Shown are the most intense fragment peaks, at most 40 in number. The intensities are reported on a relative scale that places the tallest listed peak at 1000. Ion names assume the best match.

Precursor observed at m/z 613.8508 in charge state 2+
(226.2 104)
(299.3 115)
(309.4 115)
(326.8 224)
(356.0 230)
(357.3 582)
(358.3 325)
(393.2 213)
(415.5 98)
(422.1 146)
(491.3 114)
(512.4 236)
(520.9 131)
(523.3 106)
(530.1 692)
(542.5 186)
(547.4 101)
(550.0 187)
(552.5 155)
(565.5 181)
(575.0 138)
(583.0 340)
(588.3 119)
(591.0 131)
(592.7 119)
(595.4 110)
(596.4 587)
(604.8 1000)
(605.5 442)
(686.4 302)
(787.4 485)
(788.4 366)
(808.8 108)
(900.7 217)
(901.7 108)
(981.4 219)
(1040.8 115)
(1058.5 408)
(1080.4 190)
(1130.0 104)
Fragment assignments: {"393.2": "y3 +FVK", "686.4": "y6 +GVH", "787.4": "y7 +T", "1058.5": "y10 +GTL", "565.5": "y11^2 +A", "226.2": "b3 +PAG", "981.4": "b10", "491.3": "b10^2", "1080.4": "b11 +V", "520.9": "y10-18^2", "422.1": "b5-18", "523.3": "b6-18", "530.1": "y4 or y10^2", "604.8": "p-18^2"}
Matches:
- PAGTLTGVHFVK [0.99]
Modified residues: none | Chemical formula: C57H91N15O15 | Precursor mass error: +4.2 ppm | Matched intensity: 44% | Bond coverage: 8 of 11 | From protein: Carbohydrate-binding module family 13 protein (M408DRAFT_26567, A0A0C2WEV1) | Location: 235-246 | Observed mass: 1225.687 Da | Order taken from the database: T4-L5, G7-H9

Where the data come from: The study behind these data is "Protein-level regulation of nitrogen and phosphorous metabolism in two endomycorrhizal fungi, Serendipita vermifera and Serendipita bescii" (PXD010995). Organism of origin: Serendipita vermifera MAFF 305830. The sample: method: 2D LC-MS/MS, LTQ Orbitrap. The proteins underwent trypsin digestion. Fragment masses are of low resolution, good to about 0.5 m/z.